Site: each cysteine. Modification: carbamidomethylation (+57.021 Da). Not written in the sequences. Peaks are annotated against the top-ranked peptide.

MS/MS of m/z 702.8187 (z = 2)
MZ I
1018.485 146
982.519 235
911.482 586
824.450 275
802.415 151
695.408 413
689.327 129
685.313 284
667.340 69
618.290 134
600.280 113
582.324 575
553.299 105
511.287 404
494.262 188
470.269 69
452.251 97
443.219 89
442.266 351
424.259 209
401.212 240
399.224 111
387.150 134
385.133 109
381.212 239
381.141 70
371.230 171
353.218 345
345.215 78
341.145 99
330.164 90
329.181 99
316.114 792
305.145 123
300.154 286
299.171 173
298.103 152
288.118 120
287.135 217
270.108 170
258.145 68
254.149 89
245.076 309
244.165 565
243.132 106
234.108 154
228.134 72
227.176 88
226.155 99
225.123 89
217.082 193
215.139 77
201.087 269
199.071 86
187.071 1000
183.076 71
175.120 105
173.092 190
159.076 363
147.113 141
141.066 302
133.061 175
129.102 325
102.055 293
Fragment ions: [(187.07, "b2"), (316.11, "b3"), (244.17, "y2"), (159.08, "a2"), (129.10, "y1-H2O"), (102.06, "immonium E"), (298.10, "b3-H2O"), (802.42, "y7"), (1018.49, "y9"), (147.11, "y1"), (387.15, "b4"), (618.29, "y5"), (689.33, "y6"), (288.12, "a3"), (600.28, "y5-H2O"), (226.16, "y2-H2O"), (330.16, "internal SEL"), (345.22, "y3")]
Likeliest peptide: ADEASELACP(+15.99)TPK
Certainty: more likely than not, 70%
Observed mass: 1403.623 Da

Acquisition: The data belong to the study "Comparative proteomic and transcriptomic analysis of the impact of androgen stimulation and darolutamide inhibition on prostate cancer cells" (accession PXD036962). The biological material was derived from Homo sapiens. Conditions of this sample: strain: VCaP; material: prostate cancer cell line. The proteins had been digested by trypsin. Mass spectrometer Q Exactive Plus, fragmentation HCD.